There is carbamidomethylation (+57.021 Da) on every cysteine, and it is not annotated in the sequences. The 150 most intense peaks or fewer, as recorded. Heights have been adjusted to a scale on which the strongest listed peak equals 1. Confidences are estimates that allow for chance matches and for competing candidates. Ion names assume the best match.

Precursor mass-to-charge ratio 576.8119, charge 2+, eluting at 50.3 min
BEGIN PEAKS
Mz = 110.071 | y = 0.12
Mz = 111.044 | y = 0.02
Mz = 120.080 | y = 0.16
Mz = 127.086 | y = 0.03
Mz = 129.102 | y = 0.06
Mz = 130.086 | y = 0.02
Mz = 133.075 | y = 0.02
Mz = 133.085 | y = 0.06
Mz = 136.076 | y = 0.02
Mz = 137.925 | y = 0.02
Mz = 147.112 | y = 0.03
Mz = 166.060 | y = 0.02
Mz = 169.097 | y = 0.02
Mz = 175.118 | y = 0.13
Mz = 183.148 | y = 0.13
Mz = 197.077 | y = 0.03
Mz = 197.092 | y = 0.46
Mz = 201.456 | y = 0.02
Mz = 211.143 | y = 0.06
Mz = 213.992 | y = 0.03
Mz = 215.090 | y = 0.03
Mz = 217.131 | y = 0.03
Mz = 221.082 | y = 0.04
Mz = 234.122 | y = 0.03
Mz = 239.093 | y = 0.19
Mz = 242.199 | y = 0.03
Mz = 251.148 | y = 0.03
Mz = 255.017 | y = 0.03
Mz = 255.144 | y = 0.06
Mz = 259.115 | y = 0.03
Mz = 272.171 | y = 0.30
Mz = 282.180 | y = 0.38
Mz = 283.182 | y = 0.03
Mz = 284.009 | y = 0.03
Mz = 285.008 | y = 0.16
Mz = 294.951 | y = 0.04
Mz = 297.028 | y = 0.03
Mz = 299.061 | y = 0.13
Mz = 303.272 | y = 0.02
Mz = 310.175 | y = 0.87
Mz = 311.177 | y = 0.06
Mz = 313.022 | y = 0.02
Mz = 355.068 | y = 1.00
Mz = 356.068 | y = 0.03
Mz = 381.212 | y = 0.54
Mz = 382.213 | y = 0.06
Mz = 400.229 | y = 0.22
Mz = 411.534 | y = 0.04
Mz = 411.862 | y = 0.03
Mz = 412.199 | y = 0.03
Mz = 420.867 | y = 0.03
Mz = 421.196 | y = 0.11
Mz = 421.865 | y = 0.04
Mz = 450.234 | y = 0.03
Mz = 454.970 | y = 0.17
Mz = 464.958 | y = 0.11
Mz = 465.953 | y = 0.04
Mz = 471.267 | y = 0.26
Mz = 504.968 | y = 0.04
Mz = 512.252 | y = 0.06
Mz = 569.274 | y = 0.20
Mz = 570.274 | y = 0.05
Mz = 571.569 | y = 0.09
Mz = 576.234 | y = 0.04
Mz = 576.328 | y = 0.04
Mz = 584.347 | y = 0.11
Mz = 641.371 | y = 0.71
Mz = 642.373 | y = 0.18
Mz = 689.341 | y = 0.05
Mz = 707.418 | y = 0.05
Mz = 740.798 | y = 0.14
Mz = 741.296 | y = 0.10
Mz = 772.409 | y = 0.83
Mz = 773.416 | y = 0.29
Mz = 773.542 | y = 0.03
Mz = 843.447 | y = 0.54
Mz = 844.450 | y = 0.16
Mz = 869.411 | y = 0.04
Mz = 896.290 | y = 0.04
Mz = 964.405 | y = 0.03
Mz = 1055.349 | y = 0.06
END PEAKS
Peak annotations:
m/z 169.097: a2
m/z 175.118: y1
m/z 183.148: int PL-CO
m/z 197.092: b2
m/z 211.143: int PL
m/z 255.144: y2-NH3
m/z 272.171: y2
m/z 282.180: a3
m/z 283.182: a3 iso1
m/z 310.175: b3
m/z 311.177: b3 iso1
m/z 381.212: b4
m/z 382.213: b4 iso1
m/z 400.229: y3
m/z 471.267: y4
m/z 512.252: b5
m/z 569.274: b6
m/z 570.274: b6 iso1
m/z 584.347: y5
m/z 641.371: y6
m/z 642.373: y6 iso1
m/z 772.409: y7
m/z 773.416: y7 iso1
m/z 843.447: y8
m/z 844.450: y8 iso1
Interpretation: (ac)-GPLAMGLAQPR [0.99]
Theoretical neutral mass: 1151.6121 Da
Explained intensity: 63%
Bonds covered: 9 of 10
Source protein: DNA-binding protein REPIN1 (REPIN1, Q9BWE0)
Residues: 8-18

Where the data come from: Species of origin: Homo sapiens. Proteolytic enzyme: trypsin. Ions fragmented via HCD.